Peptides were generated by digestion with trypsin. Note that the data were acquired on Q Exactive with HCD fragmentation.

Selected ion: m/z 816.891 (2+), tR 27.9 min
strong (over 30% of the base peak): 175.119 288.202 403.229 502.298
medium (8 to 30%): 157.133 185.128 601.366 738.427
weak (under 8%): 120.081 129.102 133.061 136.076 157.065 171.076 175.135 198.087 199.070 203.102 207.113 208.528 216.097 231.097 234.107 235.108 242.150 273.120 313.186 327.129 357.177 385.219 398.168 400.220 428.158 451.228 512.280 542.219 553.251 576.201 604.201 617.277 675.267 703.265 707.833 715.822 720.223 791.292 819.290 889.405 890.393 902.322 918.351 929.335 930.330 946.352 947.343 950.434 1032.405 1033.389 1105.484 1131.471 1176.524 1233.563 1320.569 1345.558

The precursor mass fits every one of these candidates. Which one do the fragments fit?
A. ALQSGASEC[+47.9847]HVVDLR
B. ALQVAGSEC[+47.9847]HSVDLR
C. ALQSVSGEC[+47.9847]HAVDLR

Choice A (ALQSGASEC[+47.9847]HVVDLR).

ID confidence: 90%
What each peak is: 157.133 a_2, 175.119 y_1, 185.128 b_2, 198.087 internal QS-H2O, 216.097 internal QS, 242.150 internal LQ, 273.120 internal QSG, 288.202 y_2, 313.186 b_3, 385.219 y_3-H2O, 400.220 b_4, 403.229 y_3, 451.228 internal HVVD, 502.298 y_4, 553.251 y_9++, 601.366 y_5, 617.277 y_11++, 715.822 y_13-H2O++, 738.427 y_6, 889.405 y_7, 1032.405 b_10, 1105.484 y_9, 1131.471 b_11, 1176.524 y_10, 1233.563 y_11, 1320.569 y_12, 1345.558 b_13